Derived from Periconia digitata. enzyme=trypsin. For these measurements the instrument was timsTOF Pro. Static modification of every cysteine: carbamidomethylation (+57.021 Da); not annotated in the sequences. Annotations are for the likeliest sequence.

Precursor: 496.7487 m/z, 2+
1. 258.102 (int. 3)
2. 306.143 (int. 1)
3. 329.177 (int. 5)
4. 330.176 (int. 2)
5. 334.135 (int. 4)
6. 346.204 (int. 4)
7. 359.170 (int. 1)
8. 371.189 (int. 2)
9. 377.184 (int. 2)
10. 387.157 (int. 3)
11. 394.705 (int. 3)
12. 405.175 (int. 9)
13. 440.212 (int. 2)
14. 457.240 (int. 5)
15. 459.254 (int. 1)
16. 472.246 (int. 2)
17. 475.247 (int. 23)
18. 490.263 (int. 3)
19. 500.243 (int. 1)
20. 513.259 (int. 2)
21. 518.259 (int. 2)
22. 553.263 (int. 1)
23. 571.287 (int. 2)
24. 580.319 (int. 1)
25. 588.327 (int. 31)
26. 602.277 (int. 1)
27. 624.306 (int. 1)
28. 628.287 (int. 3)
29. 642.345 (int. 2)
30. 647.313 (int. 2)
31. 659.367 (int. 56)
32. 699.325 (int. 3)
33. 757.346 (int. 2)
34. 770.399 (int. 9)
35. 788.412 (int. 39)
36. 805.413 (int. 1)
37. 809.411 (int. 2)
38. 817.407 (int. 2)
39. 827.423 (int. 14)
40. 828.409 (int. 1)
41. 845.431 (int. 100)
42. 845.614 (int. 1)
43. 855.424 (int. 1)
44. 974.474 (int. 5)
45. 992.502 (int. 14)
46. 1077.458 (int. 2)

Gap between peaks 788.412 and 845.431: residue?
Observed difference: 57.019. Matching residue: glycine (G). Residue mass: 57.021.

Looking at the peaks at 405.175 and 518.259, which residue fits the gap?
They sit 113.084 apart, and that matches leucine or isoleucine (L/I) (residue mass 113.084).

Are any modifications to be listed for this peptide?
None.

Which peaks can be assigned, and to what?
346.204 = y3 +QAK; 475.247 = y4 +E; 588.327 = y5 +I; 659.367 = y6 +A; 788.412 = y7 +E; 394.705 = y7++; 845.431 = y8 +G; 334.135 = b3 +FGE; 405.175 = b4 +A; 518.259 = b5 +I; 647.313 = b6 +E; 329.177 = y3-NH3; 457.240 = y4-H2O; 642.345 = y6-NH3; 770.399 = y7-H2O; 827.423 = y8-H2O; 828.409 = y8-NH3; 387.157 = b4-H2O; 500.243 = b5-H2O; 757.346 = b7-H2O; 306.143 = a3; 490.263 = a5; 992.502 = precursor; 371.189 = int. IEQ

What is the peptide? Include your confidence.
FGEAIEQAK
Estimated probability: 0.99
Also possible: nothing close

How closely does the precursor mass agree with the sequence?
Calc. m/z 496.7560, error -14.7 ppm.

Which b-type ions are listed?
b3, b4, b5 and b6.

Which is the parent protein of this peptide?
Uncharacterized protein (PDIGIT_LOCUS12783, A0A9W4XT26), residues 223 to 231.

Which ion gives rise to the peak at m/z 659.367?
m/z 659.367 is due to y6, that is, the last 6 residues (AIEQAK), charge 1+.